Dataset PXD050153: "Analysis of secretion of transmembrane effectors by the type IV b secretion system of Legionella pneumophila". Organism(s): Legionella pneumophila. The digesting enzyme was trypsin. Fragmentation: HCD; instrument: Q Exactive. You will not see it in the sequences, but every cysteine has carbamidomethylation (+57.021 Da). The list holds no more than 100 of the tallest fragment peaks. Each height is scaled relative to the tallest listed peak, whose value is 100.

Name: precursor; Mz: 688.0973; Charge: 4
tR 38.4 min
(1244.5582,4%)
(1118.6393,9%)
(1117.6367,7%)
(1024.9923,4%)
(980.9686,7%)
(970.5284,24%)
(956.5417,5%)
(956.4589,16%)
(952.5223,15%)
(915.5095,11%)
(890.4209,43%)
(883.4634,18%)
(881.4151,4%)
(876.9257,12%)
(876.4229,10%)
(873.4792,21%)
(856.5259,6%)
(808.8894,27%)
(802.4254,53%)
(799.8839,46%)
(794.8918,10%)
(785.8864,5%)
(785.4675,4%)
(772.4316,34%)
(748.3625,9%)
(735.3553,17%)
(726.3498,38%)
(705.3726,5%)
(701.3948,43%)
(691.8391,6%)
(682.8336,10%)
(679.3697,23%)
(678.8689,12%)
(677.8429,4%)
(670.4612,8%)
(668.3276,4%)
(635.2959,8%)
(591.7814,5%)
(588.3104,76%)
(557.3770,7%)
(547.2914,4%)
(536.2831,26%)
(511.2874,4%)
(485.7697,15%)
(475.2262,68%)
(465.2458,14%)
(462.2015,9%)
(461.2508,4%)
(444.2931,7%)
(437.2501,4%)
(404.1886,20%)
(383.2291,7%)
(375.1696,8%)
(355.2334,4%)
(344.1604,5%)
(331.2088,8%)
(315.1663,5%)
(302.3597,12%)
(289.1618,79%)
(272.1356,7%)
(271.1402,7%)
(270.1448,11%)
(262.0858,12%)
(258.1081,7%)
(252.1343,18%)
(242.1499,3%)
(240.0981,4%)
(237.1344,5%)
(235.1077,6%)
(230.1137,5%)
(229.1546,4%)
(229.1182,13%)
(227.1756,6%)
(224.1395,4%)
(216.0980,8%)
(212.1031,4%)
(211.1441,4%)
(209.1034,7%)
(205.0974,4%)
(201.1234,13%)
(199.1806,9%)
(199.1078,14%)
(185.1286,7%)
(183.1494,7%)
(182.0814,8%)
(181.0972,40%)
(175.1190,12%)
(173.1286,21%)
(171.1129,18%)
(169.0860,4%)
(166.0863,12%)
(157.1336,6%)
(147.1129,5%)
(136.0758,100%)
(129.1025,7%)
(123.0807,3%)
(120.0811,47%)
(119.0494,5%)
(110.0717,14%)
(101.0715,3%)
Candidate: VEVHAPDAHPESISFYPTALIADNR
Confidence: almost certain, 99%
Modifications: none
Molecular formula: C123H185N33O39
Precursor error: +3.4 ppm
Bond coverage: 19 of 24
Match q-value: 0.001
Organism: Legionella pneumophila
Fragment matches: y1 175.12, y2 289.16, y3 404.19, y4 475.23, y5 588.31, y6 701.39, y7 772.43, y8 873.48, y9 970.53, y9++ 485.77, b2 229.12, b4 465.25, b5 536.28, b7 748.36, b9 956.46, b11++ 591.78, b12++ 635.30, b13++ 691.84, b14++ 735.36, b15++ 808.89, b16++ 890.42, b19++ 1024.99, y2-NH3 272.14, y9-H2O 952.52, b13-H2O++ 682.83, b14-H2O++ 726.35, b15-H2O++ 799.88, b16-H2O++ 881.42, a2 201.12, a4 437.25, int. AL-CO 157.13, int. PT-CO 171.11, int. PT-H2O 181.10, int. AL 185.13, int. PT 199.11, int. LI-CO 199.18, int. HA 209.10, int. LI 227.18, int. SF 235.11, int. VH 237.13, int. PTA-H2O 252.13, int. PTA 270.14, int. PTAL 383.23, immonium H 110.07, immonium F 120.08, immonium Y 136.08